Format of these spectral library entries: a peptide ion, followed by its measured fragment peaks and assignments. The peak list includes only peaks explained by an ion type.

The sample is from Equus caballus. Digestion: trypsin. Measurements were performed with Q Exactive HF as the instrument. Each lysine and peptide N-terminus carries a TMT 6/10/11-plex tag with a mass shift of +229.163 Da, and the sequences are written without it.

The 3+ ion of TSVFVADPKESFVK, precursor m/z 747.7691
m=230.170;h=54 = cleaved tag
m=303.223;h=4 = a(1)
m=331.217;h=8 = b(1)
m=376.275;h=26 = y(1)
m=418.250;h=11 = b(2)
m=475.344;h=5 = y(2)
m=489.323;h=7 = a(3)
m=517.318;h=16 = b(3)
m=646.902;h=100 = y(7) 2+
m=664.386;h=17 = b(4)
m=709.445;h=7 = y(4)
m=763.455;h=9 = b(5)
m=834.493;h=6 = b(6)
m=838.486;h=5 = y(5)
m=917.528;h=4 = int. PKESFV
m=949.519;h=40 = b(7)
m=1292.801;h=4 = y(7)
How sure: 99%